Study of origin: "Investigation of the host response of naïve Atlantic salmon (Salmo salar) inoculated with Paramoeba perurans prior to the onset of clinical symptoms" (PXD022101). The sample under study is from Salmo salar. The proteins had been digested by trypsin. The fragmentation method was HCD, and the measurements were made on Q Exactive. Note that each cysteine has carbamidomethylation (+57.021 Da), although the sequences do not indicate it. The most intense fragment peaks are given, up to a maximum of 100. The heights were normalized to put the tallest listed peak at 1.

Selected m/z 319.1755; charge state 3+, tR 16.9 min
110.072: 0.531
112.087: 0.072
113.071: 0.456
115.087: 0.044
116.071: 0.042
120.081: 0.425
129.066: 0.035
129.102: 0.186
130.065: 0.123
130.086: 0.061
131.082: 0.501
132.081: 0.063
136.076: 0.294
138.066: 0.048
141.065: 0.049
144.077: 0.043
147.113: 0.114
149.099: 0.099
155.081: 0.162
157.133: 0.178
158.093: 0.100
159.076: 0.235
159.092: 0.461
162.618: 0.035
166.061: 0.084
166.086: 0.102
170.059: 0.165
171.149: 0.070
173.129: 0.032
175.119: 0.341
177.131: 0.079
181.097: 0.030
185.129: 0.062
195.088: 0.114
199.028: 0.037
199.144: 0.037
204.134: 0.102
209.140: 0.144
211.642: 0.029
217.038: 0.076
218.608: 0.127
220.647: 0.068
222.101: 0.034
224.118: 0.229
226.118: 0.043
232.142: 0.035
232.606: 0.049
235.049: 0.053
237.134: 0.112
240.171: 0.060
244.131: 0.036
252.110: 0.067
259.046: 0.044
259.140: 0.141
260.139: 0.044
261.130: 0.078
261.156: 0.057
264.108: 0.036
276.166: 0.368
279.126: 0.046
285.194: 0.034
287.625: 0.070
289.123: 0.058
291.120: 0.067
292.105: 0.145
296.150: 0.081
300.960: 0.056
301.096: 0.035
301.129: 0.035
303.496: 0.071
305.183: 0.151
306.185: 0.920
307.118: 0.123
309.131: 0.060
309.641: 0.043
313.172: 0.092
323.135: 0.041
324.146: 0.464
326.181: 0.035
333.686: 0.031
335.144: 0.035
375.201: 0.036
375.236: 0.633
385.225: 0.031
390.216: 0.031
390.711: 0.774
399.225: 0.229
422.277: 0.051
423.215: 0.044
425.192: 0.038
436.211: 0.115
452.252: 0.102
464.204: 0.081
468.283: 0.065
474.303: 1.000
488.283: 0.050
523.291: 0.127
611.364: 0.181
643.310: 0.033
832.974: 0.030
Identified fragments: {"y1": 175.119, "y2": 276.166, "y3": 375.236, "y4": 474.303, "y5": 611.364, "y5^2": 306.185, "y6^2": 399.225, "b2": 159.076, "y1-NH3": 158.093, "y2-NH3": 259.140, "y6-H2O^2": 390.216, "y6-NH3^2": 390.711, "b2-H2O": 141.065, "b4-H2O": 464.204, "b4-H2O^2": 232.606, "a2": 131.082, "precursor-H2O^3": 313.172, "int(VV-CO)": 171.149, "int(VV)": 199.144, "int(HV-CO)": 209.140, "int(HV)": 237.134, "int(WH-CO)": 296.150, "int(WH)": 324.146, "int(WHV)": 423.215, "int(TWH)": 425.192, "immonium H": 110.072, "immonium R-NH3": 112.087, "immonium W": 159.092}
Candidate sequences:
  GTWHVVTR [0.99]
Modified residues: none | Formula: C43H66N14O11 | Monoisotopic mass: 954.5035 Da | Precursor error: +1.2 ppm | Intensity explained: 56% | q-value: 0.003 | Order not shown by the fragments: G1-T2